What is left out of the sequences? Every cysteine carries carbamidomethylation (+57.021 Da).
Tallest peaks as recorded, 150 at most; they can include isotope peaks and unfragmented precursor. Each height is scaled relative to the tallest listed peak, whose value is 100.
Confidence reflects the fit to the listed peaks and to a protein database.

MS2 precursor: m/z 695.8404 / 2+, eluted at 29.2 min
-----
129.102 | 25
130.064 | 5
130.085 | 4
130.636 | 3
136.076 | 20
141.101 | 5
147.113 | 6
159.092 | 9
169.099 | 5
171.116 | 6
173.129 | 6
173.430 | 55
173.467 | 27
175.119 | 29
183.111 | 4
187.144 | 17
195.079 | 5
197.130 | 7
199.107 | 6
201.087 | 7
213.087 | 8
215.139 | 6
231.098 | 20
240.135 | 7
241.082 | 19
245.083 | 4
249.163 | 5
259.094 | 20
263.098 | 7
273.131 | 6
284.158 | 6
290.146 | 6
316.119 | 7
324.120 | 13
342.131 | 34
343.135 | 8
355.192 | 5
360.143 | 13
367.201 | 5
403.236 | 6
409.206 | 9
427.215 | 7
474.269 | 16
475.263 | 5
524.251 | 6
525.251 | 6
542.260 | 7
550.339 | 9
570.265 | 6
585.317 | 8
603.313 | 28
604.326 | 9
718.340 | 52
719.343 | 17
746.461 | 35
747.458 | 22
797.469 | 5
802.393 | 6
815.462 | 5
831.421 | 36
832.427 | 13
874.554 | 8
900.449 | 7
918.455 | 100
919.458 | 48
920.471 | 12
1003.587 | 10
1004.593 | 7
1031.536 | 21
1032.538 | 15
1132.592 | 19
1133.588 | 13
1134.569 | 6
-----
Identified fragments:
175.119 y1
187.144 internal TL-28
197.130 internal TL-18
201.087 internal EA
215.139 internal TL
231.098 a2
241.082 b2-18
259.094 b2
290.146 y2
342.131 b3-18
343.135 b3-18 M+1
360.143 b3
403.236 y3
474.269 y4
603.313 y5
718.340 y6
719.343 y6 M+1
831.421 y7
832.427 y7 M+1
900.449 y8-18
918.455 y8
919.458 y8 M+1
1031.536 y9
1032.538 y9 M+1
1132.592 y10
1133.588 y10 M+1
Match: EETLSIDEALDR
Confidence: 0.99
Elemental formula: C57H95N15O25 | Calculated monoisotopic mass: 1389.6624 Da | Explained intensity: 56% | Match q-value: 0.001 | Protein's organism: Fusobacterium nucleatum | Measured neutral mass: 1389.666 Da | Specificity: one end was not made by the enzyme | Residues the ladder does not order: none

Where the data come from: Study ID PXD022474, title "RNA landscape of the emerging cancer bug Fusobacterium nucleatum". The sample comes from Fusobacterium nucleatum subsp. nucleatum ATCC 23726. Recorded for this sample: strain: ATCC 23726. Proteins were proteolysed with trypsin. MS/MS on Orbitrap Fusion, fragmentation by HCD.